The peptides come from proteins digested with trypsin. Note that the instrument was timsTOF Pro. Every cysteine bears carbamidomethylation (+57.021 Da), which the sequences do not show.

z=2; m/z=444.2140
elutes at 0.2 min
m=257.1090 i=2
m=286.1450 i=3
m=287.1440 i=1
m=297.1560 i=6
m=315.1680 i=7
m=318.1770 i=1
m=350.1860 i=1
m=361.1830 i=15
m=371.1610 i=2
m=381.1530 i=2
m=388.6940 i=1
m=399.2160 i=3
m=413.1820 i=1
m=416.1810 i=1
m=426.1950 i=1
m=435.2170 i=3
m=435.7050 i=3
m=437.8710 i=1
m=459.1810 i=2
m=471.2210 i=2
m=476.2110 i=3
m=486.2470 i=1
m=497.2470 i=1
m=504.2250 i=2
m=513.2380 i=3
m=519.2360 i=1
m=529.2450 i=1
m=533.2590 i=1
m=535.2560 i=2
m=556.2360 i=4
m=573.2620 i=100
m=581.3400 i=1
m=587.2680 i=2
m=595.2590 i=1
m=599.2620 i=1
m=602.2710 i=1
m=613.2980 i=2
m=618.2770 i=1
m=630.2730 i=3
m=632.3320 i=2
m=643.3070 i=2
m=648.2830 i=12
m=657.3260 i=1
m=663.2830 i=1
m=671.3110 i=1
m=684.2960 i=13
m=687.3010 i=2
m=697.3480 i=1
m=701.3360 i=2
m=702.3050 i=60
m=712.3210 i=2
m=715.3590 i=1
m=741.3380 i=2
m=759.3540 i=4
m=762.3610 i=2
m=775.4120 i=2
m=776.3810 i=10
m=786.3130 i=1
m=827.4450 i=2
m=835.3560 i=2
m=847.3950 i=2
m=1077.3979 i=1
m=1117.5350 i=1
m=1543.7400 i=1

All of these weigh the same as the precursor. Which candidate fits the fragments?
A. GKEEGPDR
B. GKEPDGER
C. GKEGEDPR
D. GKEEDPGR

Choose B, GKEPDGER. Matched ions (b and y): 3 for A, 5 for B, 3 for C and 3 for D.

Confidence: 0.99
Interpreted peaks: 361.1830 y3, 476.2110 y4, 573.2620 y5, 702.3050 y6, 315.1680 b3, 459.1810 y4-NH3, 556.2360 y5-NH3, 684.2960 y6-H2O, 297.1560 b3-H2O, 435.7050 parent-NH3²⁺